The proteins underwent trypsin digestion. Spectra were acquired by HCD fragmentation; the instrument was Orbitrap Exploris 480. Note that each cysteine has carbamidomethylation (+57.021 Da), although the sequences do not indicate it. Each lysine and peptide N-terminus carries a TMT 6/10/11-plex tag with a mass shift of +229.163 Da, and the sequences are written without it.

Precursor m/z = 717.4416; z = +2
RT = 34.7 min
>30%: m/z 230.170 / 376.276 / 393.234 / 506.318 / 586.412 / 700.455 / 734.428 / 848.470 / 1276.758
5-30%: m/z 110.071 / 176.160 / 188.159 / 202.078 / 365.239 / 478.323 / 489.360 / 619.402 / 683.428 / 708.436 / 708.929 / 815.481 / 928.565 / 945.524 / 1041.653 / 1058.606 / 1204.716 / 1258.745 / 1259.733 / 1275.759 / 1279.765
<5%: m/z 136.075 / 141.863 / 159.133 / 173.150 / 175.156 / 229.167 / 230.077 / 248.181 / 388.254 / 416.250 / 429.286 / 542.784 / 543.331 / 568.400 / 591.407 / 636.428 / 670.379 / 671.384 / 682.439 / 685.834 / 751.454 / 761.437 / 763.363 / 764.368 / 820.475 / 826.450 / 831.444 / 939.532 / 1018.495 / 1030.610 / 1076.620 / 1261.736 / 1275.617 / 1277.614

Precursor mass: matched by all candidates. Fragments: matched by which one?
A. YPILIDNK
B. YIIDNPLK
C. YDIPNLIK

Choice B (YIIDNPLK). For the b and y ions, the match counts are 4 for A, 14 for B and 6 for C.

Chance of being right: 0.99
Labelled peaks: y(1) (376.276); y(2) (489.360); y(3) (586.412); y(4) (700.455); y(5) (815.481); y(6) (928.565); y(7) (1041.653); b(1) (393.234); b(2) (506.318); b(3) (619.402); b(4) (734.428); b(5) (848.470); b(6) (945.524); b(7) (1058.606); y(3)-H2O (568.400); y(4)-NH3 (683.428); b(5)-NH3 (831.444); a(1) (365.239); a(2) (478.323); a(3) (591.407); a(5) (820.475); a(7) (1030.610); parent-H2O++ (708.436); parent-NH3++ (708.929); internal DN (230.077); imm. Y (136.075); intact tag (230.170)